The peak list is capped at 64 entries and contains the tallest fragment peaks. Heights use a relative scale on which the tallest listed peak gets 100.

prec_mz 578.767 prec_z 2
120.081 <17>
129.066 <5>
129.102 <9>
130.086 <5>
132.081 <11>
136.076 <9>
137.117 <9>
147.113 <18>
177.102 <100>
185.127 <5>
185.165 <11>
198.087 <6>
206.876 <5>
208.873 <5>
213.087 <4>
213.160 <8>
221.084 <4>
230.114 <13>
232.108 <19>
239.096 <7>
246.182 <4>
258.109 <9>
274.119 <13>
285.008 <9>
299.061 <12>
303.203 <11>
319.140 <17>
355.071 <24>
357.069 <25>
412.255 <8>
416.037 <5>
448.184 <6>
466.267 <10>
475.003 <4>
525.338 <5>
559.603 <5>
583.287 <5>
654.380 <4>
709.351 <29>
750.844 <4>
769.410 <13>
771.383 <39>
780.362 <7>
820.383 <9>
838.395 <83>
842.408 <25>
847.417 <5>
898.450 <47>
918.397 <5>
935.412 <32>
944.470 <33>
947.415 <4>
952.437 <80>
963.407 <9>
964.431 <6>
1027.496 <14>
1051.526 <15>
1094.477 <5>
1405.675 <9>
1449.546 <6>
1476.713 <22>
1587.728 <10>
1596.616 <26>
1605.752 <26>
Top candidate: (cam)-FNEENYGVK
ID confidence: good
Share of listed intensity explained: 44%
Bonds covered: 7 of 8
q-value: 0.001
Protein: Ataxin-2-like protein (ATXN2L, Q8WWM7)
Location: 259-267
Neutral mass: 1155.519 Da
Stretches of unproven order: E4-N5
Fragment ions:
immonium F	120.081
y1-H2O	129.102
y1-NH3	130.086
immonium Y	136.076
y1	147.113
a1	177.102
y2	246.182
y3	303.203
b2	319.140
b3	448.184
y4	466.267
y6	709.351
y7-H2O	820.383
y7	838.395
y8-NH3	935.412
y8	952.437

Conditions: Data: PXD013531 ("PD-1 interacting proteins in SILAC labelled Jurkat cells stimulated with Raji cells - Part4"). The sample analysed here came from Homo sapiens. The study identifies proteins that interact with PD-1 in Jurkat T cells expressing Twin-Strep-tagged PD-1 after contact with SILAC heavy-labelled Raji B cells, expressing or lacking PD-L1, that present the superantigen SEE. Cells were analysed before stimulation and after 2 min of stimulation, in three independent replicates. Sample details: strain: Jurkat T cells with heavy-labelled Raji B cells; material: PD-1-OST affinity-purified complexes from cell lysate; extract: Strep-Tactin affinity purification. The protein sample was treated with trypsin for digestion. Data were collected on Orbitrap Fusion Lumos. Fragment m/z values are singly charged equivalents where a charge could be assigned, and as recorded otherwise.